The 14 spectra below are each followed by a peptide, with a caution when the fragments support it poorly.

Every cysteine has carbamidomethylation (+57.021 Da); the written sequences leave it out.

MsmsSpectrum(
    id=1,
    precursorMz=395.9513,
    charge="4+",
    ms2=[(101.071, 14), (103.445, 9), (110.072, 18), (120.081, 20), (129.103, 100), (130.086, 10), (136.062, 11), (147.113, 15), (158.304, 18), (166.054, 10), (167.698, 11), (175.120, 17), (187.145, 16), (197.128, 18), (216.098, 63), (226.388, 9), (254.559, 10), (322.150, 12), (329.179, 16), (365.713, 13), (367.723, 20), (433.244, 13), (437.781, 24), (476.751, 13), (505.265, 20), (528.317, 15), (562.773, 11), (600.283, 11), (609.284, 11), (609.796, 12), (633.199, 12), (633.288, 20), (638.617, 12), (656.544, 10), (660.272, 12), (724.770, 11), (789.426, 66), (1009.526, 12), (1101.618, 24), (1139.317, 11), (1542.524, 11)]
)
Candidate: TNIQDGSMLHVTHK (high)
Modifications: none
Molecular formula: C66H109N21O22S
Theoretical neutral mass: 1579.7777 Da
Share of listed intensity explained: 43%
Identified fragments: y1-H2O 129.103, b2 216.098, y6++ 367.723, y9++ 505.265, imm(H) 110.072, b3 329.179, y1 147.113, imm(Q) 101.071, y8++ 476.751, y7++ 433.244, y9 1009.526, y10++ 562.773, y1-NH3 130.086

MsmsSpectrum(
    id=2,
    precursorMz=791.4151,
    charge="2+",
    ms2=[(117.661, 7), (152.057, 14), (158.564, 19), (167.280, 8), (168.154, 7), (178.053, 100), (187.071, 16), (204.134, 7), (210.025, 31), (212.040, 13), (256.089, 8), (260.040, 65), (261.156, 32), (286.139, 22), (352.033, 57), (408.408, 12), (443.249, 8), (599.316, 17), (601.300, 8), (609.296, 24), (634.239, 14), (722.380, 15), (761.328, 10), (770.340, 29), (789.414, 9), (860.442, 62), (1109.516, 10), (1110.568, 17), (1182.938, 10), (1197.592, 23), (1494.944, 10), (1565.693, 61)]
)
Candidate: GEVVSHIASDNVLGGK (high)
Modifications: none
Molecular formula: C67H112N20O24
Theoretical neutral mass: 1580.8158 Da
Share of listed intensity explained: 31%
Identified fragments: y9 860.442, y3 261.156, b6 609.296, b3 286.139, y12++ 599.316, y11 1110.568, b2 187.071, b7 722.380, b11 1109.516, y8 789.414, y2 204.134

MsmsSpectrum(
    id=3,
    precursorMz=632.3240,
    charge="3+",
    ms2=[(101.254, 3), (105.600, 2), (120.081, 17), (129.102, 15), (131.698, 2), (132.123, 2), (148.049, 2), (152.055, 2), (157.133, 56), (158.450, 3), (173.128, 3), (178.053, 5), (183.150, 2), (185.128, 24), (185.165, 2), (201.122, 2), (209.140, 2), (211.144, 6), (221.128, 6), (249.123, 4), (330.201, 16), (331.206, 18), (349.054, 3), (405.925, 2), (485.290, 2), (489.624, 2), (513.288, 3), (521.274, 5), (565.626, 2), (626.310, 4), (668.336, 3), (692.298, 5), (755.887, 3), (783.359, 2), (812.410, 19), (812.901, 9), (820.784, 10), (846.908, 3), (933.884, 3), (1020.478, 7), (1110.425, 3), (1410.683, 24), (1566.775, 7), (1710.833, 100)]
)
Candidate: ALSGGVGAEELKDFPGYGK (fairly high)
Modifications: none
Molecular formula: C85H131N21O28
Theoretical neutral mass: 1893.9472 Da
Share of listed intensity explained: 69%
Identified fragments: y17 1710.833, a2 157.133, b2 185.128, y13 1410.683, y16++ 812.410, imm(F) 120.081, y1-H2O 129.102, y15 1566.775, y5 521.274, precursor-H2O+++ 626.310, y6 668.336, y17-H2O++ 846.908, int(LS-CO) 173.128, b16-H2O++ 755.887, y7 783.359, int(LS) 201.122

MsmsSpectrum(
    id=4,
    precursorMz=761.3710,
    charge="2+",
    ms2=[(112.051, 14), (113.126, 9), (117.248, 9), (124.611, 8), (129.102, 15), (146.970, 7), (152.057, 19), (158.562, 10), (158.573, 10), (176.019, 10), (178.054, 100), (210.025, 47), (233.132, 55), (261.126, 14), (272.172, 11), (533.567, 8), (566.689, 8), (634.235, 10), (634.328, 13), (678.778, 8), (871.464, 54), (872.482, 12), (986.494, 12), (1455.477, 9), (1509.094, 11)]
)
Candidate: M[Oxidation]IFQDPSTSLNPR (fairly high)
Modifications: oxidation on M1
Molecular formula: C65H104N18O22S
Theoretical neutral mass: 1520.7293 Da
Share of listed intensity explained: 30%
Identified fragments: a2 233.132, y8 871.464, b2 261.126, y9 986.494, y2 272.172

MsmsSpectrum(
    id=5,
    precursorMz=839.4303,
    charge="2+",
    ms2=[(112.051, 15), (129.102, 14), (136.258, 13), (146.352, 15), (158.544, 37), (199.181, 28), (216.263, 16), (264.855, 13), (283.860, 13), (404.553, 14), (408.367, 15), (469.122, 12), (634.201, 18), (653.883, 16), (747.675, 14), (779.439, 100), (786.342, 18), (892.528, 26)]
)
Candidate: SLVSAHLALYGM[Oxidation]ELAS (low)
Identified fragments: b8 779.439, b9 892.528, y7 786.342

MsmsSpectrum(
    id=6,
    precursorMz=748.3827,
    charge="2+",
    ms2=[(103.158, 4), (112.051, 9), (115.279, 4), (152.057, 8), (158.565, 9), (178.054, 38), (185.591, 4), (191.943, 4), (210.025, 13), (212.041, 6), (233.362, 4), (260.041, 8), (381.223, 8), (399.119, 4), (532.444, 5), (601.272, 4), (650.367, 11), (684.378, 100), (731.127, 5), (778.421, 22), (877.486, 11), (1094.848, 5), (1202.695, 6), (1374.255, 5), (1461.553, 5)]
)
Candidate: DGTMTLVGAPATPHK (fairly high)
Modifications: none
Molecular formula: C64H106N18O21S
Theoretical neutral mass: 1494.7501 Da
Share of listed intensity explained: 19%
Identified fragments: y8 778.421, y6 650.367, y9 877.486, y3 381.223, b6-H2O 601.272

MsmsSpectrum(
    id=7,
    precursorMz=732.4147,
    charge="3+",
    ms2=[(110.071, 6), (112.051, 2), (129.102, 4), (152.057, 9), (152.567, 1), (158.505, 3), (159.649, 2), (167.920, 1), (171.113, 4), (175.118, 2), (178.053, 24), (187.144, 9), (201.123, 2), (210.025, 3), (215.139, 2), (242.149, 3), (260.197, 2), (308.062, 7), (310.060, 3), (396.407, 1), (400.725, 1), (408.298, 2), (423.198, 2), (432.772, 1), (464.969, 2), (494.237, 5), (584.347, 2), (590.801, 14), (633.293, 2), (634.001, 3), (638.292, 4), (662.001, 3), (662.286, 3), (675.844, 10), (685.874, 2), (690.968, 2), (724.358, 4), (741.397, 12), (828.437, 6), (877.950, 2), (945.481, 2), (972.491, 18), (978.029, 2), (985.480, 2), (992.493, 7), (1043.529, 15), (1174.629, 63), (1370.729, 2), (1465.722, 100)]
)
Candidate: IGAGSVVLQPVPPHTTAAGVPAR (fairly high)
Modifications: none
Molecular formula: C98H163N29O28
Theoretical neutral mass: 2194.2222 Da
Share of listed intensity explained: 25%
Identified fragments: y12 1174.629, y15-NH3++ 741.397, imm(H) 110.071, b2 171.113, b3 242.149, y1 175.118, y14 1370.729, y14++ 685.874, b7 584.347

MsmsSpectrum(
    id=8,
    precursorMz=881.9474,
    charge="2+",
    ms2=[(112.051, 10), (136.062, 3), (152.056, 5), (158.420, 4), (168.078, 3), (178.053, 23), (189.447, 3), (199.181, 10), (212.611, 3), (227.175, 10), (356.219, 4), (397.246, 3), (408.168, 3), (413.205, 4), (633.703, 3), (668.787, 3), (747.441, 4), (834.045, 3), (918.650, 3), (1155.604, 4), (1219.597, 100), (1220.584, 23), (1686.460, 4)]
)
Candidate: ILESTPGQM[Oxidation]TAAVDVSK (low)
Identified fragments: y12 1219.597, b2 227.175, a2 199.181, y12-CH4SO 1155.604, b3 356.219

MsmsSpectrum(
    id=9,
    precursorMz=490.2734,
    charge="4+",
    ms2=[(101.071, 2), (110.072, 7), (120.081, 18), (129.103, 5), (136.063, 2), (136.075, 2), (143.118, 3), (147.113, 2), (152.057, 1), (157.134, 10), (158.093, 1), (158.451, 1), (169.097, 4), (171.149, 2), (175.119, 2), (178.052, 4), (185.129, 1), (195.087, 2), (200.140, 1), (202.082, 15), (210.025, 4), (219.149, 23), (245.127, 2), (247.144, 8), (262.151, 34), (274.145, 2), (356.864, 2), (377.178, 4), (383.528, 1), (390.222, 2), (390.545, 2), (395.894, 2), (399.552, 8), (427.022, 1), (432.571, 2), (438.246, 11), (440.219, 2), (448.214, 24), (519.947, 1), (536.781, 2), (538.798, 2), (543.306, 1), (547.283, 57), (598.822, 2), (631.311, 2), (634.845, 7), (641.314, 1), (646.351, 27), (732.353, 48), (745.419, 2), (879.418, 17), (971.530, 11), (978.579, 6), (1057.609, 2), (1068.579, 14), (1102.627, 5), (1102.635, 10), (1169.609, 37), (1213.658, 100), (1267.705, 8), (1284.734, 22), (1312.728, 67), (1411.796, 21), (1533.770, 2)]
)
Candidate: HGAKKRPFYQVVVADSR (high)
Modifications: none
Molecular formula: C88H140N28O23
Theoretical neutral mass: 1957.0646 Da
Share of listed intensity explained: 62%
Identified fragments: b10 1213.658, b11 1312.728, y5 547.283, y2 262.151, y6 646.351, y4 448.214, a11 1284.734, b12 1411.796, imm(F) 120.081, b9-NH3 1068.579, b11+++ 438.246, imm(H) 110.072, y3 377.178, y2-NH3 245.127, y1 175.119, b10-NH3++ 598.822, y7 745.419, b2 195.087, y5++ 274.145, imm(Q) 101.071, imm(Y) 136.075, y1-NH3 158.093, int(AK) 200.140, b9++ 543.306

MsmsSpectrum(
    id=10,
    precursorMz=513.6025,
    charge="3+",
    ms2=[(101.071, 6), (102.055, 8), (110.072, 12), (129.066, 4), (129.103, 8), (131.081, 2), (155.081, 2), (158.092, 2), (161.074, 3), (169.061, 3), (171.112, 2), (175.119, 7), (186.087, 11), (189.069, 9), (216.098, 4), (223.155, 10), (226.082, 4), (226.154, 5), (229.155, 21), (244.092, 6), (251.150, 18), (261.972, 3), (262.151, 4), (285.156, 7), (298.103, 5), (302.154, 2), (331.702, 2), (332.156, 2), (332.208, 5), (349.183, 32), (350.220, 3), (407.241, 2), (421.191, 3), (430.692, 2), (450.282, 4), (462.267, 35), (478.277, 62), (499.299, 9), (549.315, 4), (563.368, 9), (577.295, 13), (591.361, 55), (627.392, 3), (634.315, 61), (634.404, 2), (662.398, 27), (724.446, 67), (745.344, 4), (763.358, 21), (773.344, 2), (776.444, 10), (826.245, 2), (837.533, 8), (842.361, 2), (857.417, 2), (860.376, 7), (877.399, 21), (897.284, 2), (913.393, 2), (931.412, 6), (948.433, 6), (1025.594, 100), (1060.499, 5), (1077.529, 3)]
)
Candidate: HIVGAIANEGDISSR (high)
Modifications: none
Molecular formula: C64H107N21O23
Theoretical neutral mass: 1537.7849 Da
Share of listed intensity explained: 64%
Identified fragments: b5 478.277, y6 634.315, b6 591.361, y4 462.267, y3 349.183, b7 662.398, y8 877.399, y7 763.358, b2 251.150, y5 577.295, imm(H) 110.072, int(AN) 186.087, a2 223.155, b8 776.444, a6 563.368, imm(E) 102.055, y1 175.119, y8-NH3 860.376, int(NE) 244.092, int(GA-CO) 101.071, y9-NH3 931.412, y9 948.433, b3-H2O 332.208, b11-NH3 1060.499, y7-H2O 745.344, int(NE-H2O) 226.082, a5 450.282, int(NE-CO) 216.098, y2 262.151, int(GA) 129.066, b3 350.220, b11 1077.529, b4 407.241, a7 634.404, y1-NH3 158.092, b7++ 331.702, y8-NH3++ 430.692, y3-NH3 332.156

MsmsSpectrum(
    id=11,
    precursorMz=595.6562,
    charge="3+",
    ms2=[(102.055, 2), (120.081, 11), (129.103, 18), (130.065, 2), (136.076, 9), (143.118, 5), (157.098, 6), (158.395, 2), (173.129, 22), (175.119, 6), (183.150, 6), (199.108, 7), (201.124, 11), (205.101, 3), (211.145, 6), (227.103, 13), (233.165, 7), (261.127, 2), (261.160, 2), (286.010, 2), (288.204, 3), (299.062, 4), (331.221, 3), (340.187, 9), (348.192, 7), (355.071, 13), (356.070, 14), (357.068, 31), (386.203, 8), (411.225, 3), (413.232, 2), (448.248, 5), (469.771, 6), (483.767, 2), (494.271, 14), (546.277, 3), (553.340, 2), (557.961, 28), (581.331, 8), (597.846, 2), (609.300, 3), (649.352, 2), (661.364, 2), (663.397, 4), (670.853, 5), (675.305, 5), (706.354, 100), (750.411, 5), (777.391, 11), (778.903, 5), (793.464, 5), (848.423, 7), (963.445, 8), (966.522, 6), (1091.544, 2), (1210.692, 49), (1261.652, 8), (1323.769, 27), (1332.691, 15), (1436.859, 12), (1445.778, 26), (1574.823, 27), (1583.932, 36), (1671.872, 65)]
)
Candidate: IPELAGIKDAAPDATFR (high)
Modifications: none
Molecular formula: C80H129N21O25
Theoretical neutral mass: 1783.9468 Da
Share of listed intensity explained: 54%
Identified fragments: y6 706.354, y16 1671.872, y16+++ 557.961, y15 1574.823, y14 1445.778, y13 1332.691, y4 494.271, int(PE) 227.103, imm(F) 120.081, y7 777.391, b3 340.187, y9 963.445, int(KDAA) 386.203, b6 581.331, y12 1261.652, y8 848.423, int(PE-CO) 199.108, y1 175.119, a2 183.150, b2 211.145, y15-H2O++ 778.903, y10++ 546.277, y5 609.300, int(PELA) 411.225, y10 1091.544, imm(E) 102.055

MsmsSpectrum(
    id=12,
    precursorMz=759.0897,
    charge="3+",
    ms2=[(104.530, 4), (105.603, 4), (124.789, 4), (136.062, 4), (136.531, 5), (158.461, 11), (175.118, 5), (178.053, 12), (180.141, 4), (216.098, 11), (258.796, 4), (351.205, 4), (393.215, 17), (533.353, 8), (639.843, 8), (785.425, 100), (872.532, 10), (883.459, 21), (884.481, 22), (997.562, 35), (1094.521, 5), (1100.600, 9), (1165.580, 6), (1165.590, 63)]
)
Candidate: ARLEEGLNPNAILVPQQGVTR (fairly high)
Modifications: none
Molecular formula: C98H167N31O31
Theoretical neutral mass: 2274.2444 Da
Share of listed intensity explained: 72%
Identified fragments: y7 785.425, b11 1165.590, y9 997.562, y8 884.481, b8 883.459, y7++ 393.215, b12++ 639.843, y1 175.118

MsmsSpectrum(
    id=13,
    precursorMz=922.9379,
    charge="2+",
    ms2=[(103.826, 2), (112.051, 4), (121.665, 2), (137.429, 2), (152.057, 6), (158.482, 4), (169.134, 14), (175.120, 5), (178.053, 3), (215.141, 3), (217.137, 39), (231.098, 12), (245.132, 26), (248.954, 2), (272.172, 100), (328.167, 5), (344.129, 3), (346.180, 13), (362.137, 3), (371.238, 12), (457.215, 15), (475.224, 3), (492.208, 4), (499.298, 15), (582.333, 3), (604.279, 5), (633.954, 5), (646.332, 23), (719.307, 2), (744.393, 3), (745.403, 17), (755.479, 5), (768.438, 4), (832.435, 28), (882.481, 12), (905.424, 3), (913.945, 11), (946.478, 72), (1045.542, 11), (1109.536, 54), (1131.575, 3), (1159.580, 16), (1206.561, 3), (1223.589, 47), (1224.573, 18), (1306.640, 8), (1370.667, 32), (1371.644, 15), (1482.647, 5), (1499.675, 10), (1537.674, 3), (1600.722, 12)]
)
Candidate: LMTEFNYNSVM[Oxidation]QVPR (high)
Modifications: oxidation on M11
Molecular formula: C80H125N21O25S2
Theoretical neutral mass: 1843.8597 Da
Share of listed intensity explained: 85%
Identified fragments: y2 272.172, y8 946.478, y9 1109.536, y10 1223.589, a2 217.137, y11 1370.667, y7 832.435, b2 245.132, y5 646.332, y6 745.403, y10-CH4SO 1159.580, b4-H2O 457.215, y4 499.298, b3 346.180, int(TE) 231.098, y13 1600.722, y3 371.238, y8-CH4SO 882.481, y9-CH4SO 1045.542, precursor-H2O++ 913.945, y12 1499.675, y1 175.120, b5-H2O 604.279, b3-H2O 328.167, y12-NH3 1482.647, int(TEFN) 492.208, y7-CH4SO 768.438, b4 475.224, int(MTE-H2O) 344.129, int(MTE) 362.137, y10-NH3 1206.561, y5-CH4SO 582.333, b6-NH3 719.307

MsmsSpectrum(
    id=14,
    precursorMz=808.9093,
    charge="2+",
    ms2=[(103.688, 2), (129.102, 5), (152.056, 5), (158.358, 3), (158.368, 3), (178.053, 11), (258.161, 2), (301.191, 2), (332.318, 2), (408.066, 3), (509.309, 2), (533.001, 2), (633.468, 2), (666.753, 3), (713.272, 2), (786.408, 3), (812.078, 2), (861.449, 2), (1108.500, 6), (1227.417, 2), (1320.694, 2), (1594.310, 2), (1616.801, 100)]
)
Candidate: [Gln->pyro-Glu]-QGLKVSCPEEIAFR (low)
Identified fragments: precursor 1616.801, y9 1108.500, y7 861.449, b5 509.309

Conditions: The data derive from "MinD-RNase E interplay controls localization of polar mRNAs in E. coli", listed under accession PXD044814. Species of origin: Escherichia coli. Proteolysis: trypsin. Note that the instrument was Q Exactive Plus. Charge deconvolution was applied to those fragments whose charge was readable.